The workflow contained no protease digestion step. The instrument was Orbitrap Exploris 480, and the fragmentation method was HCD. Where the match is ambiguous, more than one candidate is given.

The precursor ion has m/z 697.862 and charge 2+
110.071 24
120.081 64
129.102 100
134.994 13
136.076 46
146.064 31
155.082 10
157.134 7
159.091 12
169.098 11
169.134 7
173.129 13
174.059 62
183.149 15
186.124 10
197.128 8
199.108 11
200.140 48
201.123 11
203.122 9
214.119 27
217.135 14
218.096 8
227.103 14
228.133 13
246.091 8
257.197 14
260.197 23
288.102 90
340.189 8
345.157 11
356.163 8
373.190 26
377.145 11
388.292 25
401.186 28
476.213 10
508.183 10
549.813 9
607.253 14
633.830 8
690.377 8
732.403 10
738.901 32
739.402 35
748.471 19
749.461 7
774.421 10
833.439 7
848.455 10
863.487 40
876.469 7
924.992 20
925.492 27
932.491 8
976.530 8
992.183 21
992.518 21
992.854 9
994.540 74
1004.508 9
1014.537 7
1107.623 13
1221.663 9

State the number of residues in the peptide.
11 residues in total.

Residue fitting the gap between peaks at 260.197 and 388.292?
The residue mass of lysine (K) is 128.095, which matches the gap of 128.095.

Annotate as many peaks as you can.
260.197 y2+ +KL; 388.292 y3+ +K; 748.471 y6+ +FNV; 994.540 y8+ +MD; 1107.623 y9+ +I; 1221.663 y10+ +N; 174.059 b1+ +(ac)-M; 288.102 b2+ +N; 401.186 b3+ +I; 976.530 y8-H2O+; 146.064 a1+; 373.190 a3+; 377.145 int(DFN); 476.213 int(DFNV); 508.183 int(MDFN); 120.081 imm(F)

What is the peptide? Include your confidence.
(ac)-MNIMDFNVKKL
Reliability: 99%
Not ruled out: none

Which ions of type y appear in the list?
y2, y3, y6, y8, y9 and y10.

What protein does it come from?
Endophilin-B1 (SH3GLB1, Q9Y371, Homo sapiens), residues 1 to 11.

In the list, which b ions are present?
b1, b2 and b3.